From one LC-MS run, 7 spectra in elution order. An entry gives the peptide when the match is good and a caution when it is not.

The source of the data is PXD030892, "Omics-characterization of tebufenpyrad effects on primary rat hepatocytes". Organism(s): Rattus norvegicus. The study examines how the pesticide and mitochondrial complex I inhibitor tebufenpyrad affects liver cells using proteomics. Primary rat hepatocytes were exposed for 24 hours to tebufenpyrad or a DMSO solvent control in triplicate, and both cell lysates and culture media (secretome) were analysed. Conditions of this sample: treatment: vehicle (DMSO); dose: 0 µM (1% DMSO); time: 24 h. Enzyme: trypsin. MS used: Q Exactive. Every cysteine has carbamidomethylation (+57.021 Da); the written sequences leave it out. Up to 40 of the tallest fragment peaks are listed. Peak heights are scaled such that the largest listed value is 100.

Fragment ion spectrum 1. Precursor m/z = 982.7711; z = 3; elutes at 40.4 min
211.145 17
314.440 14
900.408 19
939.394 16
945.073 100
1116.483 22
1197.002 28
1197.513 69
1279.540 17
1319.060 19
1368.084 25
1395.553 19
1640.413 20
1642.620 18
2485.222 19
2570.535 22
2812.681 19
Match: LPVDKTTSCCFGGKDYSEMYVTCAR with an M+1 precursor - tentative, 60%
Measured neutral mass: 2945.291 Da (M+1 peak)
Ion assignments: 211.145 (b2); 900.408 (y7); 1116.483 (y9); 1197.002 (y20(2+)); 1197.513 (y20(2+) iso1); 1279.540 (y10); 1368.084 (y23(2+))

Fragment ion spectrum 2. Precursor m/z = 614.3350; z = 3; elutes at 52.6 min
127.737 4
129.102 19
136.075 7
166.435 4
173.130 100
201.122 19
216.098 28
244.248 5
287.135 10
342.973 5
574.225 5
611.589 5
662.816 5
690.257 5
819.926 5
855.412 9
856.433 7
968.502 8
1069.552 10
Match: TVNTAVALTLSCFGTKR with an M+2 precursor - good, 90%
Chemical formula: C79H135N23O25S; Measured neutral mass: 1839.983 Da (M+2 peak)
Ion assignments: 173.130 (a2); 201.122 (b2); 216.098 (int. NT); 287.135 (int. NTA); 819.926 (y15(2+)); 855.412 (y7); 968.502 (y8); 1069.552 (y9)

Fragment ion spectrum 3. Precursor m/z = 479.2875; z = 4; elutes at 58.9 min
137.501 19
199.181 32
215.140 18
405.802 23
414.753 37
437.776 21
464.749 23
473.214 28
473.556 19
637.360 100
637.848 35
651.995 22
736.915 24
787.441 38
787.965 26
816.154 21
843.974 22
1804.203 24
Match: IILTAKPFRLDLLEDR with an M+1 precursor - good, 90%
Chemical formula: C88H149N23O24; Measured neutral mass: 1913.121 Da (M+1 peak)
Ion assignments: 199.181 (a2); 215.140 (int. LT); 637.360 (y10(2+)); 736.915 (y12(2+)); 787.441 (y13(2+)); 843.974 (y14(2+))

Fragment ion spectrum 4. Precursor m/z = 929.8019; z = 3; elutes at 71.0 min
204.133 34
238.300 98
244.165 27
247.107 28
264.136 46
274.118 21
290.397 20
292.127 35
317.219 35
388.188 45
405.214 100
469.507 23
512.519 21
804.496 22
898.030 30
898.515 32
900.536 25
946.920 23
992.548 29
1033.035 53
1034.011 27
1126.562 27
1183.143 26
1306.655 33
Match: QYLMWGLSSDLWGEKPNTSYIIGK with an M+1 precursor - good, 90%
Chemical formula: C129H192N30O37S; Measured neutral mass: 2786.384 Da (M+1 peak)
Ion assignments: 204.133 (y2); 264.136 (a2); 274.118 (b2-18); 292.127 (b2); 317.219 (y3); 388.188 (b3-17); 405.214 (b3); 992.548 (y9); 1033.035 (y19(2+))

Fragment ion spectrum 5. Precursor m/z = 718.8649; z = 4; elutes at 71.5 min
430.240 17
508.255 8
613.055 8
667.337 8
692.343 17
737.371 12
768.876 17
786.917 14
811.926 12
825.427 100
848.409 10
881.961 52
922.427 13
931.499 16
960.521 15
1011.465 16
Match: YTQSN(+0.98)GRRPFGISALIVGFDFDGTPR - tentative, 55%
Measured neutral mass: 2871.430 Da
Ion assignments: 430.240 (y4); 692.343 (y6); 768.876 (b14(2+)); 825.427 (b15(2+)); 881.961 (b16(2+)); 931.499 (b17(2+)); 1011.465 (y9)

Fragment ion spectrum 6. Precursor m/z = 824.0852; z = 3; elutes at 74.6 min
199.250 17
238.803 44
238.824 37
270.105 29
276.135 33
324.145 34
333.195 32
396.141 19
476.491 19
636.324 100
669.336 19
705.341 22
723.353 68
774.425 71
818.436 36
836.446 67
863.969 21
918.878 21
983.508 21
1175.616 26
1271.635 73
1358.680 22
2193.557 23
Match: WHGGIATIFQSPGDEVWGVVWK with an M+1 precursor - good, 90%
Chemical formula: C118H165N29O30; Measured neutral mass: 2469.234 Da (M+1 peak)
Ion assignments: 276.135 (b5(2+)); 324.145 (b2); 333.195 (y2); 636.324 (y11(2+)); 705.341 (b7-18); 723.353 (b7); 774.425 (y6); 818.436 (b8-18); 836.446 (b8); 983.508 (b9); 1271.635 (y11); 1358.680 (y12)

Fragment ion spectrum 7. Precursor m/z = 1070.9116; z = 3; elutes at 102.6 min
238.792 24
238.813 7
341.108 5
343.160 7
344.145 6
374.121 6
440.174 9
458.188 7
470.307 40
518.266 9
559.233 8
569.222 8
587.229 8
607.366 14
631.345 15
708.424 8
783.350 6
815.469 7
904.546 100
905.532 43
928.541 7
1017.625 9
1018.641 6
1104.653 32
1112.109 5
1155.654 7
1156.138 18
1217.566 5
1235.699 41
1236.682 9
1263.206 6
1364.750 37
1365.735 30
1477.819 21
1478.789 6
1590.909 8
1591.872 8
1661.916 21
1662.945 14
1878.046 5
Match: GGVEDEVTLSAYITIALLEMSLPVTHPVVR with an M+1 precursor - firm, 99%
Chemical formula: C144H237N35O45S; Measured neutral mass: 3209.713 Da (M+1 peak)
Ion assignments: 343.160 (b4); 344.145 (int. VED); 374.121 (int. EDE); 440.174 (b5-18); 458.188 (b5); 470.307 (y4); 559.233 (a6); 569.222 (b6-18); 587.229 (b6); 607.366 (y5); 708.424 (y6); 904.546 (y8); 1017.625 (y9); 1104.653 (y10); 1155.654 (y21(2+)); 1235.699 (y11); 1364.750 (y12); 1477.819 (y13); 1590.909 (y14); 1661.916 (y15)